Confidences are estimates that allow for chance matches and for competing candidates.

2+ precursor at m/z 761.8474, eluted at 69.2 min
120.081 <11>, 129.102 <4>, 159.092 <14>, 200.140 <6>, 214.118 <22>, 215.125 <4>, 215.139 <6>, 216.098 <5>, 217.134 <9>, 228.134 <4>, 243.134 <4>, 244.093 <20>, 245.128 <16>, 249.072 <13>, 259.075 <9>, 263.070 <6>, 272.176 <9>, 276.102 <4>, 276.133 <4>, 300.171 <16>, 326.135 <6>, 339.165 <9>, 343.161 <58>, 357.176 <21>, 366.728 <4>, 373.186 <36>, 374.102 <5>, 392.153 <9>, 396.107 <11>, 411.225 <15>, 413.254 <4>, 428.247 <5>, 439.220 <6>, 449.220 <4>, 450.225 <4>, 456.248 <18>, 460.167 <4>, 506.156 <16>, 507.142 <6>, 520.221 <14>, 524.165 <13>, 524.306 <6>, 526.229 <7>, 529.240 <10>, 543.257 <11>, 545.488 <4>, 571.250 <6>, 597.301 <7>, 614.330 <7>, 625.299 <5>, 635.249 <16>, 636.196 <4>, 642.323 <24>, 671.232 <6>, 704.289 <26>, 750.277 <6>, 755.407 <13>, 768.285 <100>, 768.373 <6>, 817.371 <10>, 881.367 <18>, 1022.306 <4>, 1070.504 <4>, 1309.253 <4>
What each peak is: 120.081 is Imm-F | 159.092 is Imm-W | 214.118 is b2 | 215.139 is int EI-CO | 216.098 is int NE-CO | 217.134 is int PF-CO | 243.134 is int EI | 244.093 is int NE | 245.128 is int PF | 249.072 is y2 | 263.070 is int M[Oxidation]D | 272.176 is int IW-CO | 276.102 is int QM[Oxidation] | 276.133 is int FQ | 300.171 is int IW | 326.135 is b3-NH3 | 339.165 is int NEI-H2O | 343.161 is b3 | 357.176 is int NEI | 373.186 is int PFQ | 396.107 is y3 | 413.254 is int IWL | 428.247 is a4 | 439.220 is b4-NH3 | 456.248 is b4 | 460.167 is y4-CH4SO | 506.156 is y4-H2O | 507.142 is y4-NH3 | 520.221 is int PFQM[Oxidation] | 524.165 is y4 | 543.257 is int NEIW | 614.330 is a5 | 625.299 is b5-NH3 | 635.249 is int PFQM[Oxidation]D | 642.323 is b5 | 671.232 is y5 | 704.289 is y6-CH4SO | 750.277 is y6-H2O | 755.407 is b6 | 768.285 is y6 | 817.371 is y7-CH4SO | 881.367 is y7
Putative IDs:
#1 VNEIWLPFQM[Oxidation]DD: 0.99
Molecular formula: C69H99N15O22S
Calculated mass: 1521.6810 Da
Mass error: -0.5 ppm
Share of listed intensity explained: 83%
Bond coverage: 9 of 11
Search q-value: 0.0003
Residues the ladder does not order: V1-N2

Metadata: The sample: organism: Brassica napus; material: rapeseed protein isolate; extract: alkaline extraction, acid precipitation, soluble at pH 7.2, ultrafiltration 3 kDa. Peptides were produced with trypsin as the protease. Fragmentation was carried out by HCD, with Orbitrap Exploris 480 as the instrument.